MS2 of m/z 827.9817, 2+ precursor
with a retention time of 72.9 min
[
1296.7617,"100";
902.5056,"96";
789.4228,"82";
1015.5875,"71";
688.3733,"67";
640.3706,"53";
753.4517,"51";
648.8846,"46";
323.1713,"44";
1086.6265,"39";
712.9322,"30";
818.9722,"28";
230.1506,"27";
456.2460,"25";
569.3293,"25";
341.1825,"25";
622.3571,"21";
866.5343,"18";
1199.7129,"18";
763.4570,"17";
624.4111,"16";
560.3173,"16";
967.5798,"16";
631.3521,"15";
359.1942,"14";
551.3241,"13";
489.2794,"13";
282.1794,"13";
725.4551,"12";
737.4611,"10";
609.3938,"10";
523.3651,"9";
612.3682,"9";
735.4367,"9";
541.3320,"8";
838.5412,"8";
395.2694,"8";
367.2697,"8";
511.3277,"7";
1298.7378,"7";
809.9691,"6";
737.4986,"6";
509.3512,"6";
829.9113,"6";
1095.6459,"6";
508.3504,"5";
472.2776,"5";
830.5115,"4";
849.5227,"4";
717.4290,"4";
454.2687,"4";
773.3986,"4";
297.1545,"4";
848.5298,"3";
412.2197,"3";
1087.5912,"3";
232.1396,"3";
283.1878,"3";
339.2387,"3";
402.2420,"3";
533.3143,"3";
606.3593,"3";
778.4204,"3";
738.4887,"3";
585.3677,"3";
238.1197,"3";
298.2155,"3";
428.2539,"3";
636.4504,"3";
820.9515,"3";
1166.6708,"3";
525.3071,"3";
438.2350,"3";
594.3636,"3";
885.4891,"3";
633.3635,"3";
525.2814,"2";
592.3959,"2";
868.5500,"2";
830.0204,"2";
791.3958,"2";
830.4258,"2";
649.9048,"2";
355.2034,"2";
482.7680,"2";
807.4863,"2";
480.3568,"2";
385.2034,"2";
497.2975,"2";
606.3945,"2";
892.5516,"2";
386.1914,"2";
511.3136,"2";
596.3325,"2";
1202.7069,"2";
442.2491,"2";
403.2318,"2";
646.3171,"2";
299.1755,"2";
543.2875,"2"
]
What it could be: {"(+42.01)-STKPLAIITGAASGIGR": "99%"}
Modified residues: acetylation on the N-terminus | Monoisotopic mass: 1653.9414 Da | Precursor error: +4.5 ppm | Bond coverage: 14 of 16 | Observed mass: 1653.949 Da
Labelled peaks: int(TK) at 230.1506; y2 at 232.1396; int(PLA) at 282.1794; int(KPL) at 339.2387; b3-H2O at 341.1825; b3 at 359.1942; y4 at 402.2420; a4 at 428.2539; b4-H2O at 438.2350; b4 at 456.2460; y5 at 489.2794; int(PLAII) at 508.3504; a5 at 541.3320; y6-NH3 at 543.2875; b5-H2O at 551.3241; y6 at 560.3173; b5 at 569.3293; int(PLAIIT) at 609.3938; a6 at 612.3682; b6-H2O at 622.3571; y7 at 631.3521; b6 at 640.3706; y14^2 at 648.8846; y8 at 688.3733; y15^2 at 712.9322; a7 at 725.4551; b7-H2O at 735.4367; b7 at 753.4517; y16^2 at 763.4570; y9 at 789.4228; precursor-H2O^2 at 818.9722; a8 at 838.5412; b8-H2O at 848.5298; b8 at 866.5343; y10-NH3 at 885.4891; y10 at 902.5056; b9 at 967.5798; y11 at 1015.5875; y12 at 1086.6265; b11 at 1095.6459; b12 at 1166.6708; y13 at 1199.7129; y14 at 1296.7617

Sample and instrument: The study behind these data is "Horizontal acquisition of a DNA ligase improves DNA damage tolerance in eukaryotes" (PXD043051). The specimen is from Adineta vaga. Sample conditions: material: whole animal soluble protein extract. Proteolytic enzyme: trypsin. Source instrument: timsTOF Pro.